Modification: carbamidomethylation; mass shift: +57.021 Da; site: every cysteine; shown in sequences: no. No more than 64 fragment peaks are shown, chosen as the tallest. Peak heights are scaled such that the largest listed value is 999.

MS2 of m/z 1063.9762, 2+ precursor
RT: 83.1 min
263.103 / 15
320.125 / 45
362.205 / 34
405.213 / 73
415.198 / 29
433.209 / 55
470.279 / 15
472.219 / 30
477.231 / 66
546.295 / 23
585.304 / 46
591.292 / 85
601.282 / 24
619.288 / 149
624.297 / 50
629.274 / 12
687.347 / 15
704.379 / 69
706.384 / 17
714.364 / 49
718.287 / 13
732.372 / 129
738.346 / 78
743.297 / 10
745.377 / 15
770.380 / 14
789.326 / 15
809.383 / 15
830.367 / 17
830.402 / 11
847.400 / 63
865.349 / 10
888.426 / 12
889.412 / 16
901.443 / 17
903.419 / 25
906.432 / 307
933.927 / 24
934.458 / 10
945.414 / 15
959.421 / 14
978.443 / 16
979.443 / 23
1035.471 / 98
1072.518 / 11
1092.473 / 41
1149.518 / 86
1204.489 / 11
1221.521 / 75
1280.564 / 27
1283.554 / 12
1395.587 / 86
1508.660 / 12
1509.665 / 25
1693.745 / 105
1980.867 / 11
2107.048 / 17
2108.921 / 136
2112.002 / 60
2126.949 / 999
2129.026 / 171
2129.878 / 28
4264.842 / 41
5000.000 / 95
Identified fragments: 362.21: y3, 477.23: y4, 624.30: y5, 738.35: y6, 809.38: y7, 906.43: y8, 1035.47: y9, 1149.52: y10, 1280.56: y11, 1395.59: y12, 1508.66: y13, 263.10: b2, 320.13: b3, 433.21: b4, 619.29: b5, 732.37: b6, 847.40: b7, 978.44: b8, 1092.47: b9, 1221.52: b10, 1980.87: b17, 888.43: y8-H2O, 889.41: y8-NH3, 415.20: b4-H2O, 601.28: b5-H2O, 714.36: b6-H2O, 1204.49: b10-NH3, 405.21: a4, 591.29: a5, 704.38: a6, 2126.95: prec, 470.28: GLWI internal, 472.22: DGLW internal
Rank 1: FDGLWIDMNEPANFDTNK (likely); else FDGIWIDMNEPANFDTNK (long shot)
The sequence fits with Ile and with Leu.

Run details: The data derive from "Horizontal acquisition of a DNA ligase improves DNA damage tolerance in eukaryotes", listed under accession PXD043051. Derived from Adineta vaga. Recorded for this sample: material: whole animal soluble protein extract. The peptides come from proteins digested with trypsin. Data acquired on timsTOF Pro.